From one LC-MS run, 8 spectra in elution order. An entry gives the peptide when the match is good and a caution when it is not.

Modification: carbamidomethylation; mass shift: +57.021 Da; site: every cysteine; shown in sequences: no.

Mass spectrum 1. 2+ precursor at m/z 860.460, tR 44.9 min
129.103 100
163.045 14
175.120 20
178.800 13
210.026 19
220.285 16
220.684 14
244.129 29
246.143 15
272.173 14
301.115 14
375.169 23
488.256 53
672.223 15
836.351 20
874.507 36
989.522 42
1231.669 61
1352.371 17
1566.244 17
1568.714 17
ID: MDKINKDTTVGEVIR at M+1, 0.90
Observed mass: 1718.905 Da (M+1 peak) | Order not fixed by the main ion series: M1-K3, N5-K6, T8-I14
Peak labels:
175.12  y1
874.51  y8
989.52  y9
1231.67  y11
375.17  b3
488.26  b4
244.13  int(DK)

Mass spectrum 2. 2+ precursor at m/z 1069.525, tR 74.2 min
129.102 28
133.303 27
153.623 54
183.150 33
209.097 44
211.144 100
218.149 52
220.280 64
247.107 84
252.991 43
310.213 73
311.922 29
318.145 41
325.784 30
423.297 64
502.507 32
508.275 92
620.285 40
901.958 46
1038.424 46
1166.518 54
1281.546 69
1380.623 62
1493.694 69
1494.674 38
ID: YTAPLVLVDKDTSDATDN(deam)AK, 0.90
Observed mass: 2137.035 Da | Order not fixed by the main ion series: Y1-A3, P4-V6, D11-D14, A15-N18, A19-K20
Peak labels:
218.15  y2
620.29  y6
1038.42  y10
1166.52  y11
1281.55  y12
1380.62  y13
1493.69  y14
901.96  y17++
129.10  y1-H2O
247.11  b2-H2O
318.15  b3-H2O
183.15  int(PL-CO)
211.14  int(PL)
310.21  int(PLV)
423.30  int(PLVL)

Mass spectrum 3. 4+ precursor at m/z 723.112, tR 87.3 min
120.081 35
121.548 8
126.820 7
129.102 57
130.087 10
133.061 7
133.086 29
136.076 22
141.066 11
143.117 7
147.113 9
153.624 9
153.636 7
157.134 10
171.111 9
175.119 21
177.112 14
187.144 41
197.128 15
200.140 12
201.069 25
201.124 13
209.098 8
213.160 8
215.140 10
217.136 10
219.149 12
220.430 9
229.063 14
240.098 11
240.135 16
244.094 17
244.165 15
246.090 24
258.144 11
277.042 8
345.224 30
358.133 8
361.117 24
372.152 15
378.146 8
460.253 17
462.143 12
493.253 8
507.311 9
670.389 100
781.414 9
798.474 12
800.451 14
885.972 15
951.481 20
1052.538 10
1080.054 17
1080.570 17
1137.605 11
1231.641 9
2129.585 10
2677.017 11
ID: MNDQQLGSLMGDIKDNDSKKPIDVAR at M+1, 0.90
Observed mass: 2888.419 Da (M+1 peak) | Order not fixed by the main ion series: M1-N2, Q4-L6, G7-L9, G11-D17, S18-K19, P21-I22, V24-A25
Peak labels:
175.12  y1
345.22  y3
460.25  y4
670.39  y6
798.47  y7
507.31  y9++
885.97  y16++
951.48  y17++
1080.05  y20++
246.09  b2
361.12  b3
229.06  b2-NH3
240.14  int(LGS-H2O)
258.14  int(LGS)
358.13  int(NDQ)
372.15  int(DQQ)

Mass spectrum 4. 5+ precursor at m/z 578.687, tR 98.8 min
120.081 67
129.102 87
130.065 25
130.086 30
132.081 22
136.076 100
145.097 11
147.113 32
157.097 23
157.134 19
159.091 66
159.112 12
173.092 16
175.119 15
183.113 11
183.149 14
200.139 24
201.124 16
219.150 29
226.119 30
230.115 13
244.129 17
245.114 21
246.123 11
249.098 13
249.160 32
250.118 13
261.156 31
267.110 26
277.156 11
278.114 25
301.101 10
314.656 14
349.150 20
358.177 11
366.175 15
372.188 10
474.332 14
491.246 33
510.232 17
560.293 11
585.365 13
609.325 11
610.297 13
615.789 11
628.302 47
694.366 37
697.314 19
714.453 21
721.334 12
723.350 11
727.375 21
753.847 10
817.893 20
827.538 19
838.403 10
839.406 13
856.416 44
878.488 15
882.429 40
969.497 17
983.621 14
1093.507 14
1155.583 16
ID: VGSVEHPM(ox)LPEHYIQWIEVHTENK at M+1, 0.90
Observed mass: 2888.399 Da (M+1 peak) | Order not fixed by the main ion series: V1-G2, V4-Q15, T21-E22
Peak labels:
147.11  y1
261.16  y2
491.25  y4
246.12  y4++
628.30  y5
314.66  y5++
727.38  y6
856.42  y7
969.50  y8
1155.58  y9
882.43  y21+++
157.10  b2
244.13  b3
130.09  y1-NH3
372.19  y3-H2O
610.30  y5-H2O
838.40  y7-H2O
226.12  b3-H2O
129.10  a2
249.10  int(EH-H2O)
249.16  int(YI-CO)
267.11  int(EH)
277.16  int(YI)
358.18  int(PM(ox)L)
366.18  int(VEH)
721.33  int(PM(ox)LPEH)
136.08  immonium Y
159.09  immonium W
839.41  y7-H2O isotope

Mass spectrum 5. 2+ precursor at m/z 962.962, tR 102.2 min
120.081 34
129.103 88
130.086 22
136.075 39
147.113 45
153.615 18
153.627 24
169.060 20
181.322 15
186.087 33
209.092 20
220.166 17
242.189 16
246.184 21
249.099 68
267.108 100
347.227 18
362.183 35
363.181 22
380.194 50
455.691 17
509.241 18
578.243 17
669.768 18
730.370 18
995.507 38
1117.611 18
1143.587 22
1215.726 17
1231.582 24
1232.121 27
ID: EHLECLFGEGYELTVK at M+1, 0.90
Observed mass: 1923.909 Da (M+1 peak) | Order not fixed by the main ion series: E1-H2, C5-F7, G8-L13
Peak labels:
147.11  y1
246.18  y2
347.23  y3
995.51  y9
267.11  b2
380.19  b3
509.24  b4
129.10  y1-H2O
130.09  y1-NH3
249.10  b2-H2O
362.18  b3-H2O
120.08  immonium F
136.08  immonium Y

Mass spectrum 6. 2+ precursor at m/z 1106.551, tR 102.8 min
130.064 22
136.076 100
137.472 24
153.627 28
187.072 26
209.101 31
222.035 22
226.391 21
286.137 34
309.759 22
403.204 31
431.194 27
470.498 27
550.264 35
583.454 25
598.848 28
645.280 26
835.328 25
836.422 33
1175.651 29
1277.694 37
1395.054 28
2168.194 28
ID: EGVYAGGDSVTGAATVILAM(ox)GAGK at M+1, 0.60 or something else, 0.40
Observed mass: 2211.087 Da (M+1 peak)
Peak labels:
550.26  y6
1175.65  y13
187.07  b2
286.14  b3
431.19  b4-H2O
136.08  immonium Y

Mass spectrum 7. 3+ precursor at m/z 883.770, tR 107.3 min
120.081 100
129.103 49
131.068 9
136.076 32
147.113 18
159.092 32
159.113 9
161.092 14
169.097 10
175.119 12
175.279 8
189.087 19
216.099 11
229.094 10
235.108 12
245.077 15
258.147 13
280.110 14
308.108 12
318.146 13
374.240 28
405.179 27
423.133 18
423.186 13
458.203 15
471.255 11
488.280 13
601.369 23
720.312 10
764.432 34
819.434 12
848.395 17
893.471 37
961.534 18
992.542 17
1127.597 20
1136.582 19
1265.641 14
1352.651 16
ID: STFSIKPTVCFDEGSVEYLNNLK at M+1, 0.99
Observed mass: 2648.288 Da (M+1 peak) | Order not fixed by the main ion series: S1-T2, F3-S4, I5-V9, C10-D12, G14-S15, N21-L22
Peak labels:
147.11  y1
374.24  y3
488.28  y4
601.37  y5
764.43  y6
893.47  y7
992.54  y8
1136.58  y10
1265.64  y11
189.09  b2
423.19  b4
961.53  b9
129.10  y1-H2O
471.26  y4-NH3
318.15  b3-H2O
405.18  b4-H2O
161.09  a2
229.09  int(NN)
235.11  int(FS)
245.08  int(DE)
280.11  int(CF-CO)
308.11  int(CF)
423.13  int(CFD)
458.20  int(PTVC)
120.08  immonium F
136.08  immonium Y

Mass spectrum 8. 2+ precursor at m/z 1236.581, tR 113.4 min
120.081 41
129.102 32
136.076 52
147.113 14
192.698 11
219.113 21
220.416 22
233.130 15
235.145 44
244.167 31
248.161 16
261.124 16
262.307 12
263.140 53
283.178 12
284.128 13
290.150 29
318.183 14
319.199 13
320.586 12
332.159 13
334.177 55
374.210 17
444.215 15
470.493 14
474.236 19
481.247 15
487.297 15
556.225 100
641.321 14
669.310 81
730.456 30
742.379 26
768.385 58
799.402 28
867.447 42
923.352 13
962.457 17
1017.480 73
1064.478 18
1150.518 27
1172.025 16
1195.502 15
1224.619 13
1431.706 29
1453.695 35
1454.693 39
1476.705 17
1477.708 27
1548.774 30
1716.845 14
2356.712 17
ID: YVDFASAGLDPAIMGYGPYYATK at M+2, 0.90
Observed mass: 2471.147 Da (M+2 peak) | Order not fixed by the main ion series: Y1-V2, D3-A7, G8-D10, P11-I13, M14-G15, P18-Y20
Peak labels:
147.11  y1
248.16  y2
319.20  y3
742.38  y6
799.40  y7
962.46  y8
1150.52  y10
1431.71  y13
1716.85  y16
263.14  b2
129.10  y1-H2O
235.15  a2
120.08  immonium F
136.08  immonium Y

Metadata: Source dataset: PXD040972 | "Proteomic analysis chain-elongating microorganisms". Cell pellets lysed by bead beating in TEAB/NaDOC/B-PER, TCA precipitation, reduction, alkylation, trypsin digestion, HLB SPE; nanoLC C18 (EASY-nLC 1200) with Q Exactive Plus Orbitrap, DDA top 10, label-free quantification. Recorded for this sample: organism: Clostridium kluyveri-dominated enrichment culture; material: cell pellet; medium: mineral medium. Proteins were proteolysed with trypsin. Peptide fragmentation: HCD.